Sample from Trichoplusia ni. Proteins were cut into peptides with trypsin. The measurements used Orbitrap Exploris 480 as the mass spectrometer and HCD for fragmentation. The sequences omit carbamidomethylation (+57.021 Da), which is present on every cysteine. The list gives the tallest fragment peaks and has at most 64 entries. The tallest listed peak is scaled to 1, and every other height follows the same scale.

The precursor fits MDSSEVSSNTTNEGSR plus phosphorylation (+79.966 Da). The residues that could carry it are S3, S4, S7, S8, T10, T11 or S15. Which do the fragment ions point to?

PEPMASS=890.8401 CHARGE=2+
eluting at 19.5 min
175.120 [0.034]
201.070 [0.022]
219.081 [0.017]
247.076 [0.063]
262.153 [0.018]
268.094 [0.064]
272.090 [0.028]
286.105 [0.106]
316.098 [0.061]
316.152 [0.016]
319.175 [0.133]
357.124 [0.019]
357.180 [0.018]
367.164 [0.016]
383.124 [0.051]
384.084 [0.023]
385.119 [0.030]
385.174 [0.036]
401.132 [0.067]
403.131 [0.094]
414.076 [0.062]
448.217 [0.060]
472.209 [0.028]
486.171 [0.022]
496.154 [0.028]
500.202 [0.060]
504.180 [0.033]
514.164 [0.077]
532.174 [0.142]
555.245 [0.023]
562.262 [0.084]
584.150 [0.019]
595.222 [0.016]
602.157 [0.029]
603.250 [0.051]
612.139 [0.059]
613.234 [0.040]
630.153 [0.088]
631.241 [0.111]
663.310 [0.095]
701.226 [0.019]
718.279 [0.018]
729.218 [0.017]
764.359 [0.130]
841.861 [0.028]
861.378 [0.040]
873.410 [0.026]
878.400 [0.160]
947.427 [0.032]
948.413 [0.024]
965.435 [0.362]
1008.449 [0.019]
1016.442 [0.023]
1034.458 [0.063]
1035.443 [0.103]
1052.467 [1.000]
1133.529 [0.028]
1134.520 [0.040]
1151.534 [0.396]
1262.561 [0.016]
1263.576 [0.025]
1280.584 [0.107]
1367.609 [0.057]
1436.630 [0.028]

So it is S3: MDS[Phospho]SEVSSNTTNEGSR. When tested against b3 at 414.076 and y13 at 1367.609, the placement at S3 holds and the placement at S4 does not. Ion evidence (y10 at 1052.467, y11 at 1151.534 and y12 at 1280.584) fits S3, not S7. S3 accounts for y9 at 965.435, y10 at 1052.467 and y11 at 1151.534, which S8 cannot do.

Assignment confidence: secure, 99%
Fragment ions:
1052.467: y10
1151.534: y11
965.435: y9
878.400: y8
532.174: b5-H3PO4
319.175: y3
764.359: y7
631.241: b6-H3PO4
1280.584: y12
1035.443: y10-NH3
663.310: y6
403.131: b4-H3PO4
630.153: b5
562.262: y5
1034.458: y10-H2O
247.076: b2
414.076: b3
316.098: b3-H3PO4
448.217: y4
612.139: b5-H2O
1367.609: y13
1134.520: y11-NH3
861.378: y8-NH3
175.120: y1
947.427: y9-H2O
602.157: a5
1133.529: y11-H2O
841.861: p-H3PO4++
1436.630: y14-H3PO4
948.413: y9-NH3
384.084: S[Phospho]SE internal
701.226: a6
718.279: b7-H3PO4
262.153: y2
219.081: a2
729.218: b6
1262.561: y12-H2O
316.152: SEV internal